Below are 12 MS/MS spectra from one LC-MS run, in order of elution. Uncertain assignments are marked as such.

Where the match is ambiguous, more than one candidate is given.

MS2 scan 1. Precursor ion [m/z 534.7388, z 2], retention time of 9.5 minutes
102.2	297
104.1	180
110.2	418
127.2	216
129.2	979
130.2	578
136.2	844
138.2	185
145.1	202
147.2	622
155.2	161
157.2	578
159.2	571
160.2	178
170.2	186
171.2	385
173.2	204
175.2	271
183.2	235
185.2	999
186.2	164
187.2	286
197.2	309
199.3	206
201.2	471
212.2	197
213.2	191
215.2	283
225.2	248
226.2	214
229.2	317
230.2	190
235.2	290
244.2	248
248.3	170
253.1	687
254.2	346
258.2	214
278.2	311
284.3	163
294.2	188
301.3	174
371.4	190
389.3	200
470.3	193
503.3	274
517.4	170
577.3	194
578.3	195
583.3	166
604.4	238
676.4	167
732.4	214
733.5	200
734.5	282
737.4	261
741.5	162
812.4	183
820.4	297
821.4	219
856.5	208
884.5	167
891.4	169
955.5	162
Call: IAM[+15.9949]GDTADMK (80%) / IAMGDTADM[+15.9949]K (20%)
Explained peaks, assuming the first:
- M immonium, 104.1
- y1-H2O, 129.2
- y1, 147.2
- a2, 157.2
- b2, 185.2
- y2, 278.2
- b4-H2O, 371.4
- b4, 389.3
- b7, 676.4
- y7, 737.4
- y8, 884.5
- y9, 955.5

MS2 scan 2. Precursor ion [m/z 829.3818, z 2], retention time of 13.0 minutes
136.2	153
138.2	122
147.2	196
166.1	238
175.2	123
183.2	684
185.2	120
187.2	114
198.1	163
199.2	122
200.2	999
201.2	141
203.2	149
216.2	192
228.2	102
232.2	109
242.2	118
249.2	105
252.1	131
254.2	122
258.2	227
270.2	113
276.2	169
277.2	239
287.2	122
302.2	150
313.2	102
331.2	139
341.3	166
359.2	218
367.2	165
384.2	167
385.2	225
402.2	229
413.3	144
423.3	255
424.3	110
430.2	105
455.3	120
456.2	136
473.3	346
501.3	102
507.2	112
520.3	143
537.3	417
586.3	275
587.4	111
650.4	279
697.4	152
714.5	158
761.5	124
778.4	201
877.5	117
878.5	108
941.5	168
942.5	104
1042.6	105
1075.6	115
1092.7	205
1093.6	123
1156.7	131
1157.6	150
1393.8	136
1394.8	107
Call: AQSDVNTYQLNM[+15.9949]EK picked at isotope +1 (99%)
Explained peaks:
- Y immonium, 136.2
- y1, 147.2
- b2-NH3, 183.2
- b2, 200.2
- y2-H2O, 258.2
- b3-NH3, 270.2
- y2, 276.2
- b3, 287.2
- b4-H2O, 384.2
- b4-NH3, 385.2
- b4, 402.2
- y3, 423.3
- a5, 473.3
- b5, 501.3
- y4-NH3, 520.3
- y4, 537.3
- y5, 650.4
- y6, 778.4
- y7, 941.5
- y7 M+1, 942.5
- y8, 1042.6
- y9, 1156.7

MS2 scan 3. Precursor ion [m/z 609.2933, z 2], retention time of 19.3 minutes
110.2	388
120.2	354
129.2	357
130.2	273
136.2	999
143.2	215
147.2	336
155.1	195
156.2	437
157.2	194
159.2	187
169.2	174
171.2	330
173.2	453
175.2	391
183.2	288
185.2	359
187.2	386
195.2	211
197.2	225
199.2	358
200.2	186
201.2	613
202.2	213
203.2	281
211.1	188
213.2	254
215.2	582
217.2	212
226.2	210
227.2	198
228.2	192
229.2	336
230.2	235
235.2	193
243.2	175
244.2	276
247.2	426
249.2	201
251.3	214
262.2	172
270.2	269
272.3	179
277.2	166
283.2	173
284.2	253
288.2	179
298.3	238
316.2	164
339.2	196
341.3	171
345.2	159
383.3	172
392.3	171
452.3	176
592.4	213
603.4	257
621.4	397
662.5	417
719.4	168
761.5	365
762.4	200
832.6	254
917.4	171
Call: LSTPTYGDLNH (35%) / other (65%)
Explained peaks:
- H immonium, 110.2
- Y immonium, 136.2
- y1, 156.2
- a2, 173.2
- b2-H2O, 183.2
- b2, 201.2
- y2, 270.2
- b3-H2O, 284.2
- y3, 383.3

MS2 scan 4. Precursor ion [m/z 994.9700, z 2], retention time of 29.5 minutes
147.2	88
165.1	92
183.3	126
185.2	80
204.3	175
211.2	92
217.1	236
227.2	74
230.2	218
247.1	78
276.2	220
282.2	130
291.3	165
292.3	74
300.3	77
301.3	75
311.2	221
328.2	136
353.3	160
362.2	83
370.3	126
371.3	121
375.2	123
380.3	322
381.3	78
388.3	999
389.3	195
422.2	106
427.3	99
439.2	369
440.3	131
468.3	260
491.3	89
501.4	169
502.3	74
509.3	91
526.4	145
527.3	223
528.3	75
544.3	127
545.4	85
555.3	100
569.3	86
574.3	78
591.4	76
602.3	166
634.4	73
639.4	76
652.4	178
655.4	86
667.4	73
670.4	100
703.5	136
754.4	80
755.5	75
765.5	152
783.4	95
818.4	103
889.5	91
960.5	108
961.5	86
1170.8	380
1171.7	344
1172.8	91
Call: SEYM[+15.9949]QYPIAADTTLPSGK picked at isotope +1 (99%)
Explained peaks:
- y1, 147.2
- y2, 204.3
- b2, 217.1
- y3, 291.3
- b3-H2O, 362.2
- b3, 380.3
- b3 M+1, 381.3
- y4, 388.3
- y4 M+1, 389.3
- y5, 501.4
- y5 M+1, 502.3
- b4-H2O, 509.3
- b4, 527.3
- b4 M+1, 528.3
- y6, 602.3
- b5, 655.4
- y13^2, 667.4
- y7, 703.5
- b6 or y8, 818.4
- y9, 889.5
- y10, 960.5
- y12, 1170.8
- y12 M+1, 1171.7

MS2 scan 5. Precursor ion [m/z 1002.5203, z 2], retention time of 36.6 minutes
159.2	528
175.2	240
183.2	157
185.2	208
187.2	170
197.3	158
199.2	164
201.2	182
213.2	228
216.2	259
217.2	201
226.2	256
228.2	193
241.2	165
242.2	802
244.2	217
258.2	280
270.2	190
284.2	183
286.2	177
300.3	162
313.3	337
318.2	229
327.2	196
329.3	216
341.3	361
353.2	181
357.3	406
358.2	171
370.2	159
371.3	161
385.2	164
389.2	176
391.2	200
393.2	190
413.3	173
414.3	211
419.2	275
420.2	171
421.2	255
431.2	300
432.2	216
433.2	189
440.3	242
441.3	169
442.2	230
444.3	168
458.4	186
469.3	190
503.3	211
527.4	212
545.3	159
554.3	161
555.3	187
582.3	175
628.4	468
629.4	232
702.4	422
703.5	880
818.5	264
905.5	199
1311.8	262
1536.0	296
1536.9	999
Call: QESNISNTLSTSLPSSPLK picked at isotope +1 (60%) / other (40%)
Explained peaks:
- b2-NH3, 241.2
- y2-H2O, 242.2
- b2, 258.2
- b3-H2O, 327.2
- y3, 357.3
- a4, 431.2
- b4-NH3, 442.2
- y4, 444.3
- b5-H2O, 554.3
- b5-NH3, 555.3
- y6, 628.4
- y6 M+1, 629.4

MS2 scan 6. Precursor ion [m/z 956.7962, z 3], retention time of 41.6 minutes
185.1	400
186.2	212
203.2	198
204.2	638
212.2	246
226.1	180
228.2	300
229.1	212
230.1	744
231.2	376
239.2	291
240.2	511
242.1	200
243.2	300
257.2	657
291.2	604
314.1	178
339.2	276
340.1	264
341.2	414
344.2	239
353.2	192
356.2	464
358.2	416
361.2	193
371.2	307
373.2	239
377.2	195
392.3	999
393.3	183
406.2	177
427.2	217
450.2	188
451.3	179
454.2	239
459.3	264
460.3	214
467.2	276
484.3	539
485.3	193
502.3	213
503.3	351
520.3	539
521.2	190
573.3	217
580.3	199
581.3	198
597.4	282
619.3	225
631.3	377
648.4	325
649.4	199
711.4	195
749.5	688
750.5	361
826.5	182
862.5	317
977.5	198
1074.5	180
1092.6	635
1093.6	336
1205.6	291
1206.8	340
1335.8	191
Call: LNQQLNDFTQQTTEIDDLTQQTSGK picked at isotope +2 (99%)
Explained peaks:
- y2, 204.2
- b2, 228.2
- y3, 291.2
- b3-NH3, 339.2
- b3, 356.2
- y4, 392.3
- y4 M+1, 393.3
- b4-NH3, 467.2
- b4, 484.3
- b4 M+1, 485.3
- y5-H2O, 502.3
- y5-NH3, 503.3
- y5, 520.3
- y5 M+1, 521.2
- b5-NH3, 580.3
- b5, 597.4
- y6, 648.4
- b6, 711.4
- y7, 749.5
- y7 M+1, 750.5
- b7, 826.5
- y8, 862.5
- y9, 977.5
- b9, 1074.5
- y10, 1092.6
- y10 M+1, 1093.6
- y11, 1205.6

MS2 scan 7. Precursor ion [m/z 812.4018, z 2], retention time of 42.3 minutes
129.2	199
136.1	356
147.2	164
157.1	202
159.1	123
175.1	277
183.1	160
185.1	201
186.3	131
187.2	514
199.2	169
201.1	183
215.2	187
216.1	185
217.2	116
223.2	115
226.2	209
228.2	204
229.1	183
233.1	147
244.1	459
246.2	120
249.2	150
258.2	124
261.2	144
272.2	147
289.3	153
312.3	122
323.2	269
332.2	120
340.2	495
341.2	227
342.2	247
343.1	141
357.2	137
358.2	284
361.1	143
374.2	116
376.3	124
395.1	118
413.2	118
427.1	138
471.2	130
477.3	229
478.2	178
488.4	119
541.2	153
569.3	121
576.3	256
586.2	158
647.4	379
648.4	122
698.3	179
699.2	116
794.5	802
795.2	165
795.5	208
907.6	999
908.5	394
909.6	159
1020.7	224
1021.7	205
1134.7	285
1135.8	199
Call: ENNMNIIFAVTSNR picked at isotope +1 (99%)
Explained peaks:
- y1-H2O, 157.1
- y1, 175.1
- b2-H2O, 226.2
- b2, 244.1
- y2-NH3, 272.2
- y2, 289.3
- b3-H2O, 340.2
- b3, 358.2
- y3, 376.3
- b4-H2O, 471.2
- y4, 477.3
- y5, 576.3
- b5-NH3, 586.2
- y6, 647.4
- y6 M+1, 648.4
- b6-H2O, 698.3
- y7, 794.5
- y8, 907.6
- y8 M+1, 908.5
- y9, 1020.7
- y10, 1134.7
- y10 M+1, 1135.8

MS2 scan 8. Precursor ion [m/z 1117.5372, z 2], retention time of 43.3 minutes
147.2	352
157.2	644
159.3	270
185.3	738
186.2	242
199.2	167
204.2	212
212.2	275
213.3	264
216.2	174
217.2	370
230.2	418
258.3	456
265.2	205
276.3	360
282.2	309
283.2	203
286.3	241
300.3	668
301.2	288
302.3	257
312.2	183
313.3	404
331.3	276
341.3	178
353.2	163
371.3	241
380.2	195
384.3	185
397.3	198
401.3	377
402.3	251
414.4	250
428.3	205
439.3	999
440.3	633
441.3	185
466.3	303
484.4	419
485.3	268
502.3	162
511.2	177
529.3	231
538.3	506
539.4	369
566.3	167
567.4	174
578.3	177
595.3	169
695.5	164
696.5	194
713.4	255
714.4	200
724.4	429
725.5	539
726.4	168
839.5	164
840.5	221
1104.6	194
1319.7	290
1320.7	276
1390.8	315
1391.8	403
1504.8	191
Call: AIDTTQTLASQTYDWVYEK picked at isotope +1 (95%)
Explained peaks:
- y1, 147.2
- a2, 157.2
- W immonium, 159.3
- b2, 185.3
- y2-H2O, 258.3
- y2, 276.3
- b3-H2O, 282.2
- b3, 300.3
- b4-NH3, 384.3
- b4, 401.3
- y3, 439.3
- b5-H2O, 484.4
- b5, 502.3
- y4, 538.3
- y11^2, 695.5
- b7-H2O, 713.4
- y5, 724.4
- y6, 839.5

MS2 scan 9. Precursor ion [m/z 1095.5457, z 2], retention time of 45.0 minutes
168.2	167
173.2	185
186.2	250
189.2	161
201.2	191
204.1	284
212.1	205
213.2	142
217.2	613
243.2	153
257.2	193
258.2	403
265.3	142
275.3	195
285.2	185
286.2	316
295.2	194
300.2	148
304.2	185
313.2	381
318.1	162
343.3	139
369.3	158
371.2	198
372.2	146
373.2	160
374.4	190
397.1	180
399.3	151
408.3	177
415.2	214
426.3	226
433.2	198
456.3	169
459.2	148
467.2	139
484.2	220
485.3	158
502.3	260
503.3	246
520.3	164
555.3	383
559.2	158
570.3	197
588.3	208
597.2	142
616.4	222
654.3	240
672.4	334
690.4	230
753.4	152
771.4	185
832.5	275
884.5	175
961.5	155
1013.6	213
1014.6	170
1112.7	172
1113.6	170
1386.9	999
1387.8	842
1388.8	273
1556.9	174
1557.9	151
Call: SETDSIGIPNTIESELEVQK picked at isotope +1 (99%)
Explained peaks:
- a2, 189.2
- b2, 217.2
- y2-H2O, 257.2
- y2-NH3, 258.2
- y2, 275.3
- b3-H2O, 300.2
- b3, 318.1
- y3, 374.4
- b4-H2O, 415.2
- b4, 433.2
- b5-H2O, 502.3
- b5, 520.3
- y10^2, 588.3
- y5, 616.4
- b7-H2O, 672.4
- b7, 690.4
- y7, 832.5
- y8, 961.5
- y12, 1386.9
- y12 M+1, 1387.8
- y14, 1556.9
- y14 M+1, 1557.9

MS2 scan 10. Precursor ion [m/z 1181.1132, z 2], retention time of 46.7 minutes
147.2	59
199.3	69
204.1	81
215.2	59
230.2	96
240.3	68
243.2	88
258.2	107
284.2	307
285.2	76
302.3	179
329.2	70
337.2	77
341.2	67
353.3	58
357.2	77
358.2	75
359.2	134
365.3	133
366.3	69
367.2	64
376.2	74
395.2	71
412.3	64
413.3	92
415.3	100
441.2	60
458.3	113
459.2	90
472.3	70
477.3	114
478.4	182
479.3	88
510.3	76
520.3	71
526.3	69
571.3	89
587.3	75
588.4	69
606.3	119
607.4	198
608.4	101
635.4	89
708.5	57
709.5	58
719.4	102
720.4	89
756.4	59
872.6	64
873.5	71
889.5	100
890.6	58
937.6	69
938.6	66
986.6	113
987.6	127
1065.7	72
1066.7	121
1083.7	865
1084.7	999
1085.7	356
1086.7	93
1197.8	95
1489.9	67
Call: STIIEDNVEYLPPGIIETTQK picked at isotope +1 (90%) / STIIEDN[+0.9840]VEYLPPGIIETTQK (5%)
Explained peaks, assuming the first:
- y1, 147.2
- y2-NH3, 258.2
- b3-H2O, 284.2
- b3, 302.3
- y3-NH3, 359.2
- y3, 376.2
- b4, 415.3
- y4, 477.3
- b5-H2O, 526.3
- y5, 606.3
- y6, 719.4
- b7-NH3, 756.4
- y8, 889.5
- y8 M+1, 890.6
- y9, 986.6
- y10-H2O, 1065.7
- y10, 1083.7

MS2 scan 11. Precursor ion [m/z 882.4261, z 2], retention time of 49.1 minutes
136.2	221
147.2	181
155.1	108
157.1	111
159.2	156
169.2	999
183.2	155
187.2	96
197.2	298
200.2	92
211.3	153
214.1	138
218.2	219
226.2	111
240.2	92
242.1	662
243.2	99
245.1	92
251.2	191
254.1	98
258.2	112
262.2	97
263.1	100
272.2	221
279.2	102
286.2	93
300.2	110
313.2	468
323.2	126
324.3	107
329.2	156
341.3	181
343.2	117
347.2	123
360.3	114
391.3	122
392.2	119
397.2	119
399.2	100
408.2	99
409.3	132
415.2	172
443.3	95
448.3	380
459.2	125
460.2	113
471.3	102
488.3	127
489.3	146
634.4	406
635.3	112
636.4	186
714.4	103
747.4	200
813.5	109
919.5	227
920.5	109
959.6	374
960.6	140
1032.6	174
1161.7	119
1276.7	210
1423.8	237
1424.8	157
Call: SGPVFDELGDIWTEAK (99%)
Explained peaks:
- y1, 147.2
- W immonium, 159.2
- y2-H2O, 200.2
- a3, 214.1
- y2, 218.2
- b3, 242.1
- a4, 313.2
- b4-H2O, 323.2
- y3-H2O, 329.2
- b4, 341.3
- y3, 347.2
- y4, 448.3
- b5, 488.3
- y5, 634.4
- y5 M+1, 635.3
- b7-H2O, 714.4
- y6, 747.4
- y8, 919.5
- y8 M+1, 920.5
- y9, 1032.6
- y10, 1161.7
- y11, 1276.7
- y12, 1423.8
- y12 M+1, 1424.8

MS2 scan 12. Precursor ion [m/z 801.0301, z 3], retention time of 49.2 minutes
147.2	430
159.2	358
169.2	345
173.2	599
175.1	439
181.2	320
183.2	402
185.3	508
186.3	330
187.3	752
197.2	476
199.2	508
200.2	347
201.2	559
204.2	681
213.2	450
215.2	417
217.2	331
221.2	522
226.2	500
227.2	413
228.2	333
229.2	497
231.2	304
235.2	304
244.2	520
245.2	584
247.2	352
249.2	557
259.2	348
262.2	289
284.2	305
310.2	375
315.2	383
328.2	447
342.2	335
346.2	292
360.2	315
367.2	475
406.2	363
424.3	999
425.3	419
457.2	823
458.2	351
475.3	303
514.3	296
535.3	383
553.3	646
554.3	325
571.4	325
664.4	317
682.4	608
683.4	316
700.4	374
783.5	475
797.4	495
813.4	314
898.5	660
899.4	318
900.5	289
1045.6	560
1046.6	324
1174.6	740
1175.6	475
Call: ENPTEELSNLVEFTDEEGYGK picked at isotope +1 (99%)
Explained peaks:
- y1, 147.2
- y2, 204.2
- b2, 244.2
- y3, 367.2
- y4, 424.3
- y9-H2O^2, 514.3
- y5, 553.3
- b5, 571.4
- y6, 682.4
- y6 M+1, 683.4
- b6, 700.4
- y7, 797.4
- b7, 813.4
- y8, 898.5
- y8 M+1, 899.4
- y9, 1045.6
- y9 M+1, 1046.6
- y10, 1174.6
- y10 M+1, 1175.6

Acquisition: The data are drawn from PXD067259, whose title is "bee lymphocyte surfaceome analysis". The origin of the sample is Apis mellifera. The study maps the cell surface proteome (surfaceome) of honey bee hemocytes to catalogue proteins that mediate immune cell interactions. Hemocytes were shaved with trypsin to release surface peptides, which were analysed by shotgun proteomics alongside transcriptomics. Hemolymph hemocytes pelleted, washed with EDTA-DPBS or EDTA-ABC, cell-surface shaving with trypsin 1 h at 37°C, supernatant further digested 16 h, Omix tip cleanup; nano LC (uPAC column) on Orbitrap Exploris 240, 60 min DDA shotgun. The sample: material: hemocytes; extract: cell-surface tryptic shaving peptides. Proteins were digested with trypsin. Spectra were recorded on Orbitrap Exploris 240 using HCD fragmentation. Fragment masses are of low resolution, good to about 0.5 m/z.